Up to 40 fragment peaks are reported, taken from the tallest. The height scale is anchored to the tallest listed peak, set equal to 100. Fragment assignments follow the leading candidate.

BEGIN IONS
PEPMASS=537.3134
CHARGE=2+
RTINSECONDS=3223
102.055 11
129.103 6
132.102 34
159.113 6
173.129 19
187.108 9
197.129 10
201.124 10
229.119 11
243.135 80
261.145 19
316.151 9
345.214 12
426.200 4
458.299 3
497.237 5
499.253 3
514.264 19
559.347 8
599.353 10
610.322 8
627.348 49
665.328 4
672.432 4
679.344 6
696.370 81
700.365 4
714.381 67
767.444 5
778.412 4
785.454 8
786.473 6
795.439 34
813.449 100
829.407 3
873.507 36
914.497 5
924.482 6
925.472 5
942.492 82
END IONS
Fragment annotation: y1-H2O at 129.103; a2 at 173.129; b2 at 201.124; y3 at 345.214; y4 at 458.299; y5 at 559.347; y6 at 672.432; y7 at 786.473; y8 at 873.507
Leading candidate: SLSNLTLPTK - fairly confident
Formula: C47H84N12O16
Precursor mass error: -0.5 ppm
Intensity explained: 13%
Bonds covered: 6 of 9
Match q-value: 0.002
From protein: MAP kinase-activating death domain protein (MADD, Q8WXG6)
Residues: 862-871
Protein's organism: Homo sapiens
Precursor neutral mass: 1072.612 Da
Order not shown by the fragments: S1-L2, P8-K10
Further peaks fit a co-eluting peptide: KEANAISVEL, 2+, precursor 537.30. Ions: y1 at 132.102; y2 at 261.145; b5 at 514.264; b6 at 627.348; b7 at 714.381; b8 at 813.449; b9 at 942.492

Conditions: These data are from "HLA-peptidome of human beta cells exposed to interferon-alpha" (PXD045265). Sample: Homo sapiens. The sample: strain: ECN90 beta-cell line; material: pancreatic beta cells; treatment: interferon-alpha; fraction: odd HPLC fractions pool. Proteolytic digestion was not part of the sample preparation. The experiment used Q Exactive HF as its mass spectrometer.